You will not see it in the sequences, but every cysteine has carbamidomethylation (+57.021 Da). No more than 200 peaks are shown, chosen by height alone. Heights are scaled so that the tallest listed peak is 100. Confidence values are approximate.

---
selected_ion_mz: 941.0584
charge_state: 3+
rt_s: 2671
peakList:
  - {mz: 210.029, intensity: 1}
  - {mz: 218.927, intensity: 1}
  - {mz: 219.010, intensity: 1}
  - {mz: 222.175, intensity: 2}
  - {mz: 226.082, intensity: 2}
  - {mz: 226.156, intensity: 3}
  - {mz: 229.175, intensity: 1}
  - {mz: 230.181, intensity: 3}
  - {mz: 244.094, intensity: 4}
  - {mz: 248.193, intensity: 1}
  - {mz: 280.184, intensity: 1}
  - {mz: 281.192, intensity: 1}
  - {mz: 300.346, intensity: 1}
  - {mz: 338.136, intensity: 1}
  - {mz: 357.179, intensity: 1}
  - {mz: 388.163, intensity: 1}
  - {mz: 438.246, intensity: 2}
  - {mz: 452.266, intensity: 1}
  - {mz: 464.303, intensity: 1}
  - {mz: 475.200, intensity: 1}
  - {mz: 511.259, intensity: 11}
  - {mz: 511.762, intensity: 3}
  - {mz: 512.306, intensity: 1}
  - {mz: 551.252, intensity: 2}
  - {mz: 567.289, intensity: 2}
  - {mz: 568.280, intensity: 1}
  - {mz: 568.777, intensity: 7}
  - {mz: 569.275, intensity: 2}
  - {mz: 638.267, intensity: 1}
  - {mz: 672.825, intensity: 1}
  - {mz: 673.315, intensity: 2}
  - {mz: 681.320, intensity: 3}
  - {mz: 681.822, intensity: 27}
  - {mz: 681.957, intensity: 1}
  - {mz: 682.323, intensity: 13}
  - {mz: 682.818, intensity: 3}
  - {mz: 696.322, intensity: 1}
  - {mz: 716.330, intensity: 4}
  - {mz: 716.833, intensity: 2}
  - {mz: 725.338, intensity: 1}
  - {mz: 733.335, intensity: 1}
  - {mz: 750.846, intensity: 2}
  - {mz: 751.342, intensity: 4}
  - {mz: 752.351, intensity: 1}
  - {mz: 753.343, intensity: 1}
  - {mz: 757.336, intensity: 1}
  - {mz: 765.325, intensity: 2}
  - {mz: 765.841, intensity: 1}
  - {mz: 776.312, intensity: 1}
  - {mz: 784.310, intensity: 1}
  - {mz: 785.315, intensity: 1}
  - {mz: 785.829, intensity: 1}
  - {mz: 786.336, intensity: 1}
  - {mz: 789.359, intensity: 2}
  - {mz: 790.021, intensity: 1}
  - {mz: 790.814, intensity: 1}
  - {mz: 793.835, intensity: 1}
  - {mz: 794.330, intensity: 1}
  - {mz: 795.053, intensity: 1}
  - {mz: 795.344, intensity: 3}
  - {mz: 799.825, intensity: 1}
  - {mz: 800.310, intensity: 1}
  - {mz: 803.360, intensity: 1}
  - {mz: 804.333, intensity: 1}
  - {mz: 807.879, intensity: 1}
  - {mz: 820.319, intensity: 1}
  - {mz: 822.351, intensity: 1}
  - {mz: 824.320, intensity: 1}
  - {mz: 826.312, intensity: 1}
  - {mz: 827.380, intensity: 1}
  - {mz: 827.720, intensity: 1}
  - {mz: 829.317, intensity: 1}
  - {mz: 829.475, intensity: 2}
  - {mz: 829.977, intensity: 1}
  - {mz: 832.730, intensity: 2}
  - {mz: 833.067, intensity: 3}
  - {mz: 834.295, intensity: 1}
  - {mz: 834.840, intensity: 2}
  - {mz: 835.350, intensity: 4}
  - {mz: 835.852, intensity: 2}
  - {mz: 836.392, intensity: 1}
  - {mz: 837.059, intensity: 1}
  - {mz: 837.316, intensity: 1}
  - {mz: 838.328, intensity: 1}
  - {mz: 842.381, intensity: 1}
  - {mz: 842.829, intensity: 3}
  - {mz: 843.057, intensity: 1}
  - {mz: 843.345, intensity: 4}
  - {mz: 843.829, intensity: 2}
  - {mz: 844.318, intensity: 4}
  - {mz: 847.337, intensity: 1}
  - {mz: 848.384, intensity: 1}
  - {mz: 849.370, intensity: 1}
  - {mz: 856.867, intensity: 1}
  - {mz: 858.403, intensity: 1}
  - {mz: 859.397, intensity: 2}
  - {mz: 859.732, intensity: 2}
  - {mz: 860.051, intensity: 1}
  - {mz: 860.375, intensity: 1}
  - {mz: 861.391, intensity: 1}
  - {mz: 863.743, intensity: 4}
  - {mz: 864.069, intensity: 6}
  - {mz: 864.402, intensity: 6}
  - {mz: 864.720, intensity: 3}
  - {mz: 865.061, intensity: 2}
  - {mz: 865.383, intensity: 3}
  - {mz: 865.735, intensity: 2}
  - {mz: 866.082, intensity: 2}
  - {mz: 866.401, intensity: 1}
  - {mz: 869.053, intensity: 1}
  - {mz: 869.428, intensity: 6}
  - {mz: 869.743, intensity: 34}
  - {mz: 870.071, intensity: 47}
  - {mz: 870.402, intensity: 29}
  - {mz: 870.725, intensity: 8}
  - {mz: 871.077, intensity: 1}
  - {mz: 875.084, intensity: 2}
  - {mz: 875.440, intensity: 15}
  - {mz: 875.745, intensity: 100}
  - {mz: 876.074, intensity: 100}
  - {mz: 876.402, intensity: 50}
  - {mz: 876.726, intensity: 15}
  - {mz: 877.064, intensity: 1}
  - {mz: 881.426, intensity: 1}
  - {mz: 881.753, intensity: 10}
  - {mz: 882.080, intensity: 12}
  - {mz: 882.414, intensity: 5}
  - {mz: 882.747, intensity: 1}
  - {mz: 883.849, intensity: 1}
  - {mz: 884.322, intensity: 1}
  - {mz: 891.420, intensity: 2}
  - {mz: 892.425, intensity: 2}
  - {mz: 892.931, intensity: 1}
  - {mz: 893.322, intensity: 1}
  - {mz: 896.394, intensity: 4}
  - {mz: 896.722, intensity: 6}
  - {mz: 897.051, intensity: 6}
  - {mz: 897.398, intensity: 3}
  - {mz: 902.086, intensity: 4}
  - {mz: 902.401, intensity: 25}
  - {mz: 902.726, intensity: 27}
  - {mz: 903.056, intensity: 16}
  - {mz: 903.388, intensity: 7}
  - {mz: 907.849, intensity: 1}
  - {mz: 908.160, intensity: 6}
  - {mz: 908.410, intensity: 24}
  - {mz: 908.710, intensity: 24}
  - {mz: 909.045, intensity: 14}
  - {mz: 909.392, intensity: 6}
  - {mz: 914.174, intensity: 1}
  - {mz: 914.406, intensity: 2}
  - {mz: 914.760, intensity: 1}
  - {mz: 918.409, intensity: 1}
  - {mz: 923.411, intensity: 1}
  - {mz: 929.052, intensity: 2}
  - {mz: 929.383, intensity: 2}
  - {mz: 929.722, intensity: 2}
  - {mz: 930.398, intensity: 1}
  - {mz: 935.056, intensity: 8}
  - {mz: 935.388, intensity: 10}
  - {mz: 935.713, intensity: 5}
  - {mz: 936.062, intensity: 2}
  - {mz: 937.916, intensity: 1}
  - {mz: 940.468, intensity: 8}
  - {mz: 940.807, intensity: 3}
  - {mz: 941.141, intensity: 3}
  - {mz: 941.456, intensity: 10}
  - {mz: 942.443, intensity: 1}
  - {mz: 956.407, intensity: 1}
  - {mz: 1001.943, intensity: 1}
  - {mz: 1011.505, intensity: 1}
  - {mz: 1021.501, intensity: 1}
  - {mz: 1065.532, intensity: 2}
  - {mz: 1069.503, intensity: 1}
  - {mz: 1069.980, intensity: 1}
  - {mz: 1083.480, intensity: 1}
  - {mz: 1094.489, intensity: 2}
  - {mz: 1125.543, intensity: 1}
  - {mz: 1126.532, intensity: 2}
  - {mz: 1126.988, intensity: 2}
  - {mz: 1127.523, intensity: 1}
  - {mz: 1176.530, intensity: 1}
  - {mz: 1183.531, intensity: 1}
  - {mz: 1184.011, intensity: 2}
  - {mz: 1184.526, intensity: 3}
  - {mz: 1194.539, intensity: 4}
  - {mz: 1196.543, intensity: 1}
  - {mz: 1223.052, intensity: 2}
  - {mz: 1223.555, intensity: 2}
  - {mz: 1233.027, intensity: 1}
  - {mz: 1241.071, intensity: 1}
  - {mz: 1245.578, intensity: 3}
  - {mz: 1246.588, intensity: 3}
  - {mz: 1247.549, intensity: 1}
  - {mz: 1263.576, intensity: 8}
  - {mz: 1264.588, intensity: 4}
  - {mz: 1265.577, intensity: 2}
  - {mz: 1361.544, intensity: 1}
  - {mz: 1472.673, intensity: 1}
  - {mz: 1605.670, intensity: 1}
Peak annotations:
- 226.082: b2-H2O
- 244.094: b2
- 357.179: b3
- 438.246: y3
- 511.259: y7^2
- 511.762: y7^2 iso1
- 567.289: y4
- 568.777: y8^2
- 569.275: y8^2 iso1
- 638.267: b10-NH3^2
- 672.825: y10-H2O^2
- 673.315: y10-NH3^2
- 681.822: y10^2
- 682.323: y10^2 iso1
- 682.818: y10^2 iso2
- 696.322: y5
- 716.330: y11-H3PO4^2
- 716.833: y11-H3PO4^2 iso1
- 765.325: y11^2
- 794.330: b13-H3PO4^2
- 799.825: y12-H3PO4^2
- 842.381: y6-NH3
- 849.370: b7
- 856.867: y13-H3PO4^2
- 859.397: y6
- 908.410: prec-H3PO4^3
- 935.056: prec-H2O^3
- 935.388: prec-H2O^3 iso1
- 937.916: y14-H3PO4^2
- 1001.943: y15-H3PO4^2
- 1011.505: b8
- 1021.501: y7
- 1083.480: y16-H3PO4^2
- 1125.543: b9
- 1126.988: y17-H3PO4^2
- 1184.011: y18-H3PO4^2
- 1233.027: y18^2
- 1361.544: b11-H3PO4
Call: ENLNSYQR[Label:13C(6)]NS[Phospho]S[Phospho]PEDR[Label:13C(6)]YEEQER[Label:13C(6)] [98%]
Modifications: a heavy SILAC label on R8, phosphorylation on S10, phosphorylation on S11, a heavy SILAC label on R15 and a heavy SILAC label on R21 | Calculated monoisotopic mass: 2820.1524 Da | Explained intensity: 15% | Protein's organism: Homo sapiens

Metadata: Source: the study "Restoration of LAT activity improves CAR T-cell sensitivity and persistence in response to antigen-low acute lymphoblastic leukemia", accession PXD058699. Organism of origin: Homo sapiens. Conditions of this sample: strain: Jurkat (CD22BBz CAR clone) co-incubated with NALM6; material: cells; time: 15 min co-incubation; extract: phosphopeptides (TiO2 and Fe-NTA enrichment); fraction: high pH fraction 6. Protease used: trypsin. Tandem mass spectra were obtained on Q Exactive HF-X by means of HCD fragmentation.